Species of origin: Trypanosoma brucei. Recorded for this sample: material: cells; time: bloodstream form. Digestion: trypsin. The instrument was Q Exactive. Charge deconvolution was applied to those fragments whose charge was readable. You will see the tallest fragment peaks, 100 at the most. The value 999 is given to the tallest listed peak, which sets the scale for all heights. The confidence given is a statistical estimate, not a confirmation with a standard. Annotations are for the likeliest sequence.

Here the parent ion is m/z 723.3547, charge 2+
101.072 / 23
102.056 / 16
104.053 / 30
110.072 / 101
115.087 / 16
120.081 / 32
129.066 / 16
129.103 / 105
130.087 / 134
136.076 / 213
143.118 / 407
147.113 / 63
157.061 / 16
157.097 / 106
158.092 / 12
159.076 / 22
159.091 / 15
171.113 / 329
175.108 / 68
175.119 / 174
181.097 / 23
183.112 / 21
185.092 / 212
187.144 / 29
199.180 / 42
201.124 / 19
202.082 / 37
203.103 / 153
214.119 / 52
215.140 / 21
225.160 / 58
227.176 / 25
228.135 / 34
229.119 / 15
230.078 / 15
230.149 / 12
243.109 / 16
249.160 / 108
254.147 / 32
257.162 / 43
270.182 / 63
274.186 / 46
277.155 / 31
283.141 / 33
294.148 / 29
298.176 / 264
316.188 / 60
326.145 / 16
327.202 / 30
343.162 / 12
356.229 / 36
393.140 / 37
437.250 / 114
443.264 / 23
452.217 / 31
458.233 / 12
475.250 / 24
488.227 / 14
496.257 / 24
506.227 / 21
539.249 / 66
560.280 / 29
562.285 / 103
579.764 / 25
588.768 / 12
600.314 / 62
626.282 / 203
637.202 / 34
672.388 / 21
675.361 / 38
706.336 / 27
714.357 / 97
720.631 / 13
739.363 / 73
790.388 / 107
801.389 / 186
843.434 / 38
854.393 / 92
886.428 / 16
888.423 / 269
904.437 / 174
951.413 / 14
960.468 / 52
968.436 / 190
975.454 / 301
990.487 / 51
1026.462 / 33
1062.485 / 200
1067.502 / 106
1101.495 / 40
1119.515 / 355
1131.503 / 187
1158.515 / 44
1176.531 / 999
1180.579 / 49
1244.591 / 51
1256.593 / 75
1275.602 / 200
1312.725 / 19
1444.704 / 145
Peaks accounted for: 129.10 is internal-VG-CO; 136.08 is imm(Y); 143.12 is a2; 157.10 is internal-VG; 158.09 is y1-NH3; 171.11 is b2; 175.12 is y1; 202.08 is internal-SN; 214.12 is internal-VGG; 257.16 is y2-NH3; 270.18 is b3; 274.19 is y2; 327.20 is b4; 437.25 is y3; 488.23 is y8++; 579.76 is y11-H2O++; 588.77 is y11++; 600.31 is y4; 714.36 is y5; 801.39 is y6; 888.42 is y7; 975.45 is y8; 1062.49 is y9; 1101.50 is y10-H2O; 1119.52 is y10; 1158.52 is y11-H2O; 1176.53 is y11; 1275.60 is y12
Candidate: GIVGGSSSSNYYVR
Confidence in the match: 99%
Runners-up: nothing close
Modifications: none | Elemental formula: C62H96N18O22 | Calculated mass: 1444.6947 Da | Precursor mass error: +0.1 ppm | Bond coverage: 12 of 13 | Protein: Proteasome regulatory ATPase subunit 3 (Tb06.3A7.520, D6XHJ3) | Precursor neutral mass: 1444.695 Da | Order not shown by the fragments: G1-I2